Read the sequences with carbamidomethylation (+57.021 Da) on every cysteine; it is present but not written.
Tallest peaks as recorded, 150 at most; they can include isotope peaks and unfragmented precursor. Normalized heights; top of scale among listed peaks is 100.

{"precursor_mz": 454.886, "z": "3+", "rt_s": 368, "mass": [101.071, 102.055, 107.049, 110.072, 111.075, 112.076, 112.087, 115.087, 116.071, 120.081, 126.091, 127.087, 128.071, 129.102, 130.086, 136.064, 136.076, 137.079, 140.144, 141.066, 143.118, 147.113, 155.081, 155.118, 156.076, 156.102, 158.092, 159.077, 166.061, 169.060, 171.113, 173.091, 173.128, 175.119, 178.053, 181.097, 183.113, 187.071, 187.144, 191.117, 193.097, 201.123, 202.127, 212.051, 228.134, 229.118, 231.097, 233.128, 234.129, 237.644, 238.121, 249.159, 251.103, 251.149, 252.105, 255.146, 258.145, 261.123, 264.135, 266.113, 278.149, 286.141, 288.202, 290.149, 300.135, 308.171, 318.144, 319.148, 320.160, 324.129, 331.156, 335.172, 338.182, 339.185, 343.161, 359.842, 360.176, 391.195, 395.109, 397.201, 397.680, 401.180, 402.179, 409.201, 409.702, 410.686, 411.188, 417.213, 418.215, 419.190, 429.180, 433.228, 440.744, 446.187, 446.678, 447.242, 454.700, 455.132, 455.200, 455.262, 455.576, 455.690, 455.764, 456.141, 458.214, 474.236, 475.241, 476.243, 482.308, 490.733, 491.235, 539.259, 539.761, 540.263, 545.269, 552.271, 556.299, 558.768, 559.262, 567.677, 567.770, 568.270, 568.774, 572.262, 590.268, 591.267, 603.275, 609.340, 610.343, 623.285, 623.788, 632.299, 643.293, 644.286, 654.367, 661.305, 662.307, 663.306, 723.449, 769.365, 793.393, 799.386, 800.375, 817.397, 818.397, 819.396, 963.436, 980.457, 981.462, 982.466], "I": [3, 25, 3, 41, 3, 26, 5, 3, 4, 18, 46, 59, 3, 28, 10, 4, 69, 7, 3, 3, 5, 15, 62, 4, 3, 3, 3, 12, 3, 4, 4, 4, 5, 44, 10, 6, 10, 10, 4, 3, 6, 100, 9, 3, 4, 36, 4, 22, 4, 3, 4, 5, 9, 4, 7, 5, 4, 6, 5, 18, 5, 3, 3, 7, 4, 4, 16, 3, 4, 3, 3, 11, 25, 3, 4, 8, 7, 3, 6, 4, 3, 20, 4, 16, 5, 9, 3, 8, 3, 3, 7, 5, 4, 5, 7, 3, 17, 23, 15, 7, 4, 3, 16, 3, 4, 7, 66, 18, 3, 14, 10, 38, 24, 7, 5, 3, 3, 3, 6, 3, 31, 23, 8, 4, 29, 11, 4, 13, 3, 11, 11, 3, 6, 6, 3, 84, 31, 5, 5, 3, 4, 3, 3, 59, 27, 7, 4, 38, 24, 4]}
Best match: VEGPYK[Formyl]ADHYR
Assignment confidence: high
Molecular formula: C61H87N17O19
Monoisotopic mass: 1361.6364 Da
Matched intensity: 69%
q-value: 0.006
Taxon: Streptomyces coelicolor
Measured neutral mass: 1361.636 Da
Residues whose order the peaks leave open: V1-E2
Peak annotations: 201.123: a2, 661.305: y5, 136.076: imm. Y, 475.241: y3, 155.081: internal GP, 127.087: internal GP-CO, 817.397: y6, 175.119: y1, 110.072: imm. H, 980.457: y7, 539.259: y8(2+), 229.118: b2, 662.307: y5 13C, 567.770: y9(2+), 590.268: y4, 818.397: y6 13C, 102.055: imm. E, 338.182: y2, 539.761: y8(2+) 13C, 981.462: y7 13C, 568.270: y9(2+) 13C, 233.128: internal PY-CO, 476.243: y3 13C, 409.201: y6(2+), 318.144: internal GPY, 490.733: y7(2+), 159.077: internal EG-CO, 591.267: y4 13C, 623.788: y10-H2O(2+) 13C, 623.285: y10-H2O(2+), 491.235: y7(2+) 13C, 187.071: internal EG, 202.127: a2 13C, 417.213: internal PYK[Formyl], 568.774: y9(2+) 13C2, 359.842: y8(3+), 474.236: internal GPYK[Formyl], 819.396: y6 13C2, 360.176: y8(3+) 13C, 540.263: y8(2+) 13C2, 137.079: imm. Y 13C, 261.123: internal PY, 559.262: y9-NH3(2+), 643.293: y5-H2O, 409.702: y6(2+) 13C, 663.306: y5 13C2, 112.087: imm. R-NH3, 320.160: internal YK[Formyl], 572.262: y4-H2O, 343.161: b6-NH3(2+), 169.060: internal EG-H2O, 982.466: y7 13C2, 963.436: y7-NH3, 238.121: y3(2+), 234.129: internal PY-CO 13C, 228.134: internal K[Formyl]A, 258.145: a3, 603.275: internal PYK[Formyl]AD, 458.214: y3-NH3, 391.195: internal YK[Formyl]A, 800.375: y6-NH3, 799.386: y6-H2O, 331.156: y5(2+), 286.141: b3, 339.185: y2 13C, 324.129: internal ADH, 111.075: imm. H 13C, 558.768: y9-H2O(2+), 418.215: internal PYK[Formyl] 13C, 319.148: internal GPY 13C, 158.092: y1-NH3

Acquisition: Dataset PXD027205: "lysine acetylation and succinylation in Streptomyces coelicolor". Taxon: Streptomyces coelicolor. The sample: strain: M145; material: mycelium cells; medium: TSB with 50 mM glucose; time: log phase, 2 days. For digestion, trypsin was used. MS instrument: Q Exactive HF-X | fragmentation: HCD.